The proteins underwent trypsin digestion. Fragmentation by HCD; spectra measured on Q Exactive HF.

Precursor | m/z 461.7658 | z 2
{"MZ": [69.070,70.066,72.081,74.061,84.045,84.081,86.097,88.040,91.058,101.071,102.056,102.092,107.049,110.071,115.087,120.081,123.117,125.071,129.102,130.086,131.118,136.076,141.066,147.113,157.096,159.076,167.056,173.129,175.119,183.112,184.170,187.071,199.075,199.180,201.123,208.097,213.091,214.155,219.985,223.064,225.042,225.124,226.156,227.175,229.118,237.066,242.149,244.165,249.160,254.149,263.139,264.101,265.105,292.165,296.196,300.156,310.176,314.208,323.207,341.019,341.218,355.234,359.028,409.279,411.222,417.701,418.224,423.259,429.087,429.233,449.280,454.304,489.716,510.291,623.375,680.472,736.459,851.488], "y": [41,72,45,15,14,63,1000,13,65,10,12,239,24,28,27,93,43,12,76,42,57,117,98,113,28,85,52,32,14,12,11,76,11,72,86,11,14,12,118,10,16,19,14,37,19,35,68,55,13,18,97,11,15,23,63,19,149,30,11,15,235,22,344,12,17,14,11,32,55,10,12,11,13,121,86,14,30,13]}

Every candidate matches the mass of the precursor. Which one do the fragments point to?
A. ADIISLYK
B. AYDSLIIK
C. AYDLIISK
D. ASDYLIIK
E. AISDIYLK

A, peptide ADIISLYK. The b and y ions that match come to 9 for A, 2 for B, 2 for C, 3 for D and 3 for E.

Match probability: 99%
Ion assignments:
ion	m/z
y1	147.113
y2	310.176
y3	423.259
y4	510.291
y5	623.375
y6	736.459
y7	851.488
b2	187.071
b3	300.156
y1-H2O	129.102
y1-NH3	130.086
y2-H2O	292.165
a2	159.076
int IIS-H2O	296.196
int IIS	314.208
int DIIS	429.233
imm K-NH3	84.081
imm L/I	86.097
imm D	88.040
imm Y	136.076